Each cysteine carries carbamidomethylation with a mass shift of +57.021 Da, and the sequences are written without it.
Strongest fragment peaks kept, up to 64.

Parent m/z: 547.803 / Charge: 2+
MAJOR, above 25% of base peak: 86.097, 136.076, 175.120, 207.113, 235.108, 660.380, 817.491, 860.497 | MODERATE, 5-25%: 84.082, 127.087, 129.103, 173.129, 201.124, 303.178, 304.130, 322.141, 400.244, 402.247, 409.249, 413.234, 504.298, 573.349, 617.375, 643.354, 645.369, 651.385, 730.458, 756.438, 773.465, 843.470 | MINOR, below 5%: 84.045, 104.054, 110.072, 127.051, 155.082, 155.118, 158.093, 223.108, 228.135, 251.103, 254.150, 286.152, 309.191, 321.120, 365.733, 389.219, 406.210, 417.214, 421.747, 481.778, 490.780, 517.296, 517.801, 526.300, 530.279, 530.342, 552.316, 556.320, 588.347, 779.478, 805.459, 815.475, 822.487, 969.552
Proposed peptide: unknown

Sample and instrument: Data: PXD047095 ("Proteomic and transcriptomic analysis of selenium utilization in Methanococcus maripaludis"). Taxon: Methanococcus maripaludis. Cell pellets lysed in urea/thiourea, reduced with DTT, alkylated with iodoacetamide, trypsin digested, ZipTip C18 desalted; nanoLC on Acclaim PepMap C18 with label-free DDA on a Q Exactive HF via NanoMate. Sample details: strain: JJ (DSM 2067); genome: CP026606; material: cells; medium: McSe medium. Digestion of the proteins employed trypsin. Fragmentation used: HCD.